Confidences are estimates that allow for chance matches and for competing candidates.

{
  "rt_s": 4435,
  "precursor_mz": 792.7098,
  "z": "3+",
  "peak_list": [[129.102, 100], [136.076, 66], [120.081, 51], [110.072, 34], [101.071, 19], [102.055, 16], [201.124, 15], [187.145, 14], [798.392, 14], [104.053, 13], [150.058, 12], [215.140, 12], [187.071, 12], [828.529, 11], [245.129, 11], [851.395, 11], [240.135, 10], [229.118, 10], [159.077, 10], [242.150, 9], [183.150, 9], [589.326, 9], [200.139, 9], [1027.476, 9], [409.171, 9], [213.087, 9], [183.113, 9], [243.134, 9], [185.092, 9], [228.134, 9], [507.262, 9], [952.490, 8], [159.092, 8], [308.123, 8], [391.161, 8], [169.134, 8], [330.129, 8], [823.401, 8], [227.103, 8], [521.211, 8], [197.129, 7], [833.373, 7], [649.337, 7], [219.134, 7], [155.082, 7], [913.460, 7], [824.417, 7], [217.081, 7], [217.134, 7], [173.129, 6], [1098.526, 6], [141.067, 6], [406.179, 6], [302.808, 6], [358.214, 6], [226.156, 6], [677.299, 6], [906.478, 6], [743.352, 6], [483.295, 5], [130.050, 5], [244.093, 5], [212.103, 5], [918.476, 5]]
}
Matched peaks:
- 150.058: y1 +M
- 507.262: y4 +PFI
- 798.392: y7 +PGH
- 308.123: b3 +SGY
- 409.171: b4 +T
- 391.161: b4-H2O
- 833.373: b8-H2O
- 330.129: internal-DDV
- 358.214: internal-PFI
- 406.179: internal-NPGH
- 101.071: Q immonium
- 104.053: M immonium
- 110.072: H immonium
- 120.081: F immonium
- 136.076: Y immonium
Call: SGYTLDDVIQTGVDNPGHPFIM
Estimated probability: 0.90
Elemental formula: C105H158N26O35S | Calculated mass: 2375.1104 Da | Intensity explained: 35% | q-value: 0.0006 | Protein: creatine kinase (C7ASM1) | Position in protein: 49-70 | Measured neutral mass: 2375.108 Da | Stretches of unproven order: S1-Y3, L5-N15, P16-H18, P19-I21

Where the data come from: Derived from Siniperca chuatsi. The study profiles the peptidome of Chouguiyu, a traditional fermented mandarin fish, after 0, 4 and 8 days of fermentation, with three samples per time point. It aims to identify ACE inhibitory peptides, their precursor proteins, and the microbes whose proteases may form them. Sample details: material: fermented fish (Chouguiyu); treatment: spontaneous fermentation; time: 8 days fermentation; extract: peptide extract (0.01 M HCl, ethanol deproteinised). The peptides were not produced by a protease digestion step. Fragmentation was carried out by HCD, with Q Exactive HF as the instrument.